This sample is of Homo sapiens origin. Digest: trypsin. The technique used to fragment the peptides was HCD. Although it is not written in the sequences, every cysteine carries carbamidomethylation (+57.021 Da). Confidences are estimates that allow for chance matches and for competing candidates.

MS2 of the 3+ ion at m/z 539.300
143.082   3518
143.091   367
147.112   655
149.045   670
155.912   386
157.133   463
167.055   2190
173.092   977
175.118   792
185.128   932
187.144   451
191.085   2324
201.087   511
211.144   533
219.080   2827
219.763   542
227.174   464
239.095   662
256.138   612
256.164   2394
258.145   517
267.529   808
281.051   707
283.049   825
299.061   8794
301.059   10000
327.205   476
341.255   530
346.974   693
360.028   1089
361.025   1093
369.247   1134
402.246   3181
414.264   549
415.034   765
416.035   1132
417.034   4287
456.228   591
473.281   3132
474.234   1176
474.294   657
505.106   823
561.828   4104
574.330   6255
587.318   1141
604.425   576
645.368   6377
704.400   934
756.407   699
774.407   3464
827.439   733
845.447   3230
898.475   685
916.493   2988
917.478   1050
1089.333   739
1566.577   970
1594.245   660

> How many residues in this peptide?
Length: 16 residues.

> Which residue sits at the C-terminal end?
Arginine, i.e. R.

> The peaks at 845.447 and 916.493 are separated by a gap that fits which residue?
For a gap of 71.046, the match is alanine (A), with residue mass 71.037.

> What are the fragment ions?
175.118: y1
191.085: a2
219.080: b2
256.164: internal LAA
369.247: internal LAAL
402.246: y3
456.228: b5-H2O
473.281: y4
474.234: b5
574.330: y5
587.318: b6
645.368: y6
756.407: y7-H2O
774.407: y7
827.439: y8-H2O
845.447: y8
898.475: y9-H2O
916.493: y9

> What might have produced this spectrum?
SMLAALIAAQ[Deamidated]ATALNR
Posterior probability: 0.99
Could also be: none

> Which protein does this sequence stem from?
Ribonucleoprotein PTB-binding 1 (RAVER1, Q8IY67), residues 305 to 320.

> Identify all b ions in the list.
b2, b5 and b6.

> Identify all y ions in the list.
y1, y3, y4, y5, y6, y7, y8 and y9.

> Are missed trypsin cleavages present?
No missed sites.